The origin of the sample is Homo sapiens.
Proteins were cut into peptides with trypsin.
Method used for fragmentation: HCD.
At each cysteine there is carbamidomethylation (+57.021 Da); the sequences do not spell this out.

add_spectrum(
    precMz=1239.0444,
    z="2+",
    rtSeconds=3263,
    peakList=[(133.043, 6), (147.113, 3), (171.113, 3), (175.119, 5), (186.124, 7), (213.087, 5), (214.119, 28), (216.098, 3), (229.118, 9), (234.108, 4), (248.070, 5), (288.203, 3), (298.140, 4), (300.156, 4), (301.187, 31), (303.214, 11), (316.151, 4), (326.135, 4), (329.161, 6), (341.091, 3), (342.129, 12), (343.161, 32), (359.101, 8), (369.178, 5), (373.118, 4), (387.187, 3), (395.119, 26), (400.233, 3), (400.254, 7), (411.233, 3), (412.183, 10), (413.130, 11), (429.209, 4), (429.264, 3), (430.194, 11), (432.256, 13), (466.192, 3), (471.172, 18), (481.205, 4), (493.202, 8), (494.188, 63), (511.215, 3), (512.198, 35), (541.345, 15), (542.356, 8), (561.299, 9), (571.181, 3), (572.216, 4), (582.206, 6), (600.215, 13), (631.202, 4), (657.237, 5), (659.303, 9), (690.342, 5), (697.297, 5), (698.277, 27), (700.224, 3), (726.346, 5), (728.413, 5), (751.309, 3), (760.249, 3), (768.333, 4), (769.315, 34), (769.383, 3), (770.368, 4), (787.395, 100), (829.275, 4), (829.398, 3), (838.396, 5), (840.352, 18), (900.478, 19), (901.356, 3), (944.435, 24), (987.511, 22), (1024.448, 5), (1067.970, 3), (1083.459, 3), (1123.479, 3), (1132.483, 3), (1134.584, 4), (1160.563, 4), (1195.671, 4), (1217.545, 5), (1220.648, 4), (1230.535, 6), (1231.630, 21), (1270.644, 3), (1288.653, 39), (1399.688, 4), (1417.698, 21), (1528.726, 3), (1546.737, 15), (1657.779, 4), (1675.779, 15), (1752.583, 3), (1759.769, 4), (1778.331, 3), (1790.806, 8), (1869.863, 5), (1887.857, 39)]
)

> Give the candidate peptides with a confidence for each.
(carb)-AVESCPDEEEGPFSLPEEERK (99%)

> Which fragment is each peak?
787.395 = y6, 1288.653 = y11, 1887.857 = y16, 343.161 = b3, 214.119 = b2, 944.435 = y16 2+, 987.511 = y8, 1417.698 = y12, 1231.630 = y10, 900.478 = y7, 471.172 = int. PDEE, 1675.779 = y14, 1546.737 = y13, 600.215 = int. PDEEE, 432.256 = y3, 342.129 = int. PDE, 303.214 = y2, 430.194 = b4, 412.183 = b4-H2O, 561.299 = y4, 229.118 = int. VE, 1790.806 = y15, 186.124 = a2, 1230.535 = precursor-NH3 2+, 133.043 = Imm-C(cam), 213.087 = int. PD, 1024.448 = y17 2+, 248.070 = int. SC, 838.396 = y14 2+, 657.237 = int. PDEEEG, 1869.863 = y16-H2O, 690.342 = y5, 1134.584 = y9, 572.216 = b5-H2O, 1657.779 = y14-H2O, 770.368 = y6-NH3, 1399.688 = y12-H2O, 373.118 = int. CPD, 298.140 = int. VES-H2O, 316.151 = int. VES, 1132.483 = y19 2+, 1067.970 = y18 2+, 1528.726 = y13-H2O, 147.113 = y1, 1123.479 = y19-H2O 2+, 769.383 = y6-H2O, 1270.644 = y11-H2O